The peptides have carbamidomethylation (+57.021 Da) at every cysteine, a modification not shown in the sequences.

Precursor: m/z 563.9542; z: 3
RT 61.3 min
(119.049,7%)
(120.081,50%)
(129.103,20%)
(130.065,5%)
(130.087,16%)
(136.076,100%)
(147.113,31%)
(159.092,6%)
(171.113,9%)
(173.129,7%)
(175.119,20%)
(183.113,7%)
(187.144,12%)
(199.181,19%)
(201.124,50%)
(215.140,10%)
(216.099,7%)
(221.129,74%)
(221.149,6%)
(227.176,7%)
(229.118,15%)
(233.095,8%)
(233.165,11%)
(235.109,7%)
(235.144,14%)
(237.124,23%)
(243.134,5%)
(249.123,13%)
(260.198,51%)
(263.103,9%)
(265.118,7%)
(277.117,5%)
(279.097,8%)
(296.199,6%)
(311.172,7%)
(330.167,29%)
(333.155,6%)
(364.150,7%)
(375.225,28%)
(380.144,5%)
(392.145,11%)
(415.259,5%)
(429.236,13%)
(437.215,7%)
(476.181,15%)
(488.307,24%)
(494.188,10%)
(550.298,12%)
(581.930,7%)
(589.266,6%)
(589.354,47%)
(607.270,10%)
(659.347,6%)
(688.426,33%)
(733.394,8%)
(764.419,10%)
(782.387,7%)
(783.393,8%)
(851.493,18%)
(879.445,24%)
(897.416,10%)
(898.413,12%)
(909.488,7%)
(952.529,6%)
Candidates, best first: {"IGGTYDMTYVTLDIK": "firm, 99%"}
Mods: none
Error: +4.5 ppm
Intensity explained: 44%
Bonds covered: 10 of 14
Precursor neutral mass: 1688.841 Da
Order taken from the database: I1-G2, G3-D6
Explained peaks:
129.10: y1-H2O+
130.09: y1-NH3+
136.08: imm(Y)
147.11: y1+
171.11: b2+
216.10: int(GGT)
260.20: y2+
311.17: b4-H2O+
330.17: int(TLD)
375.23: y3+
380.14: int(TYD)
429.24: int(VTLD)
488.31: y4+
589.27: b6-H2O+
589.35: y5+
607.27: b6+
688.43: y6+
851.49: y7+
952.53: y8+

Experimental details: Protease used: trypsin. Spectra were acquired by HCD fragmentation.